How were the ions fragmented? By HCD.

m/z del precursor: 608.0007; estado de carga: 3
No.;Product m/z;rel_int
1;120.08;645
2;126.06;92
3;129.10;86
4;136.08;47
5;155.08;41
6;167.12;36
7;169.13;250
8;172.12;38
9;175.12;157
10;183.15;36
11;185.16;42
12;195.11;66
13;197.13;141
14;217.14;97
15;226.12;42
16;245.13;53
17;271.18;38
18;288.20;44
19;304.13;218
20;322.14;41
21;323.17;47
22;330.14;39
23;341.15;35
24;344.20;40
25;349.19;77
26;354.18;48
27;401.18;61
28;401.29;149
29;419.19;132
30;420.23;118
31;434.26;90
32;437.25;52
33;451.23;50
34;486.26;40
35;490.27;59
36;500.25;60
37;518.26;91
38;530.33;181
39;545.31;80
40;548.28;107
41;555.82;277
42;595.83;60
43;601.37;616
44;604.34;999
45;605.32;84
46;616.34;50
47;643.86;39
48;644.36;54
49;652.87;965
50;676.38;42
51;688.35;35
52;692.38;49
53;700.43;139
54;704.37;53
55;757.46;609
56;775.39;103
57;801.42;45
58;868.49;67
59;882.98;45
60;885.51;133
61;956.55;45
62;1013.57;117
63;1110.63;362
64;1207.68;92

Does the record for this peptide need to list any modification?
No, none to report.

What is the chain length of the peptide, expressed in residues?
18 residues long.

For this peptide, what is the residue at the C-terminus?
Arginine [R].

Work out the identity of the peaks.
175.12 y1 +R, 288.20 y2 +L, 401.29 y3 +L, 530.33 y4 +E, 601.37 y5 +A, 700.43 y6 +V, 757.46 y7 +G, 885.51 y8 +Q, 956.55 y9 +A, 1013.57 y10 +G, 1110.63 y11 +P, 555.82 y11²⁺, 1207.68 y12 +P, 604.34 y12²⁺, 652.87 y13²⁺ +P, 322.14 b3 +SSF, 419.19 b4 +P, 518.26 b5 +V, 271.18 y2-NH3, 868.49 y8-NH3, 434.26 y8-H2O²⁺, 595.83 y12-NH3²⁺, 643.86 y13-H2O²⁺, 644.36 y13-NH3²⁺, 304.13 b3-H2O, 500.25 b5-H2O, 490.27 a5, 155.08 int. PG, 167.12 int. PP-CO, 169.13 int. PV-CO, 195.11 int. PP, 197.13 int. PV, 226.12 int. PGA, 245.13 int. FP, 323.17 int. PPGA, 344.20 int. FPV, 349.19 int. PPPG, 354.18 int. PGAQ, 420.23 int. PPPGA, 451.23 int. PPGAQ, 545.31 int. PVPPPG, 548.28 int. PPPGAQ, 120.08 F immonium

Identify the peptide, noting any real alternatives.
SSFPVPPPGAQGVAELLR
How sure: 99%

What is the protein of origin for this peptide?
Malonyl-CoA-acyl carrier protein transacylase, mitochondrial (MCAT, Q8IVS2), residues 23 to 40.

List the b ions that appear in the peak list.
b3, b4 and b5.

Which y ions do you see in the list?
y1, y2, y3, y4, y5, y6, y7, y8, y9, y10, y11, y12 and y13.